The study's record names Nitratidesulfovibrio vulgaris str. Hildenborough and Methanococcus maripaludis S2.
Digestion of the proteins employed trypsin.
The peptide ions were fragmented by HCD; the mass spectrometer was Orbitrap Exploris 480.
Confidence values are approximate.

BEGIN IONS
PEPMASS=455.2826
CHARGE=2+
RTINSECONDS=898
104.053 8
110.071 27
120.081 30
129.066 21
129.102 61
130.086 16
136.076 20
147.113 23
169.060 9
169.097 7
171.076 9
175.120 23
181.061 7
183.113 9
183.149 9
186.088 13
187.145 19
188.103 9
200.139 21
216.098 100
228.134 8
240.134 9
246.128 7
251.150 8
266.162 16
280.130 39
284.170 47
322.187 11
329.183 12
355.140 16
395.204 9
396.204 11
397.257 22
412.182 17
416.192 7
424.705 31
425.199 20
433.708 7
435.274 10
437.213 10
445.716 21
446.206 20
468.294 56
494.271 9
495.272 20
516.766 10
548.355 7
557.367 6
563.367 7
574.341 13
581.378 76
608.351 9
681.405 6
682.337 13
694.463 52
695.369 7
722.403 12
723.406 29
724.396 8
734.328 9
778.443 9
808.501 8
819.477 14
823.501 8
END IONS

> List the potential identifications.
SQLLAIHK (0.99)

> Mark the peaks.
imm H: 110.071
y1-H2O: 129.102
y1-NH3: 130.086
y1: 147.113
a2: 188.103
b2: 216.098
y2-H2O: 266.162
y2: 284.170
AIH internal: 322.187
b3: 329.183
y3: 397.257
LAIH internal: 435.274
y4: 468.294
y5: 581.378
y6: 694.463